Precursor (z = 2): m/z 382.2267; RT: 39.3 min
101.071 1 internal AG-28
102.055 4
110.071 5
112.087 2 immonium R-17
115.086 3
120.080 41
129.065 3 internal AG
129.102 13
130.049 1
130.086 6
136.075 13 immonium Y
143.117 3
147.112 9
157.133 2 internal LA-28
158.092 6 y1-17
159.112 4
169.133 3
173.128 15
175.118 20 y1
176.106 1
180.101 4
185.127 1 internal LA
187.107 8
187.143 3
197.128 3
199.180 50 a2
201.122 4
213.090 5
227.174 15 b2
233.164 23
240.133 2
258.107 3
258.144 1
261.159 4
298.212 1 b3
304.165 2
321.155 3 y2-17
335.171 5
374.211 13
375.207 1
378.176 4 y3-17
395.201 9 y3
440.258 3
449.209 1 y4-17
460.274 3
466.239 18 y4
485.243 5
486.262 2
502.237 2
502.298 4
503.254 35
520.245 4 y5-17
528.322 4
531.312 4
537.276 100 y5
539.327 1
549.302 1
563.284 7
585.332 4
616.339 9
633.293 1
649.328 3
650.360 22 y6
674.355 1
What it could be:
#1 LLAAGYR 99%
Modified residues: none | Elemental formula: C35H58N10O9 | Error: +0.0 ppm | Matched intensity: 50% | Bond coverage: 5 of 6 | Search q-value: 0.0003 | Protein match: NAD(P)-binding domain-containing protein (VC_1697, Q9KRE5) | Location: 256-262 | Organism: Vibrio cholerae | Observed mass: 762.439 Da | Order not shown by the fragments: G5-Y6

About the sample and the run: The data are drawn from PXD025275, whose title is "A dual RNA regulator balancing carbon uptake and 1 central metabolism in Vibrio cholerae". This sample is of Vibrio cholerae O1 biovar El Tor str. N16961 origin. Co-immunoprecipitation proteomics to identify proteins binding the small protein VcdP in Vibrio cholerae. Wild-type cells carrying an empty vector control or a SPA-tagged VcdP over-expression plasmid were pulled down with anti-FLAG antibody, in three replicates each. The sample: material: cell lysate immunoprecipitate; genotype: wild type with SPA-tagged vcdP over-expression plasmid; treatment: anti-FLAG pull-down; medium: LB; time: mid-log phase. Enzymatic digestion was performed using trypsin. Spectra were acquired by HCD fragmentation; the instrument was Q Exactive Plus.